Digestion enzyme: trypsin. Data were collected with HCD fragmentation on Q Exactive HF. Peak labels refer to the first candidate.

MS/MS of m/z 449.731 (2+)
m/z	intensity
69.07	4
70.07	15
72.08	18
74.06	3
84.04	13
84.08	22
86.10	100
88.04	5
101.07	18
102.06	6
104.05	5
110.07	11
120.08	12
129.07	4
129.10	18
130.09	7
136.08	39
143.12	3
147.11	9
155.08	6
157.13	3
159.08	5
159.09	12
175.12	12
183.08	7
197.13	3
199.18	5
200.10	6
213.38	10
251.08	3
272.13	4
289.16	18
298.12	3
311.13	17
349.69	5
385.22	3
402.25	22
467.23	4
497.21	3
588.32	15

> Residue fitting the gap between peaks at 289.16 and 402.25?
A difference of 113.09 is observed; it matches leucine or isoleucine (L/I), residue mass 113.08.

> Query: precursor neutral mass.
897.447 Da. Working: subtract the proton mass 1.00728 from the m/z, then multiply by 2.

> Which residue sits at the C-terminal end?
Arginine, symbol R.

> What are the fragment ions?
* 175.12 = y1 +R
* 289.16 = y2 +N
* 402.25 = y3 +L
* 588.32 = y4 +W
* 183.08 = b2 +[-17.0265]-QA
* 311.13 = b3 +Q
* 497.21 = b4 +W
* 272.13 = y2-NH3
* 385.22 = y3-NH3
* 84.04 = a1
* 155.08 = a2
* 200.10 = int. AQ
* 86.10 = imm(L/I)
* 101.07 = imm(Q)
* 159.09 = imm(W)

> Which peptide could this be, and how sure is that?
* [-17.0265]-QAQWLNR, 99%

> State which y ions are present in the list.
y1, y2, y3 and y4.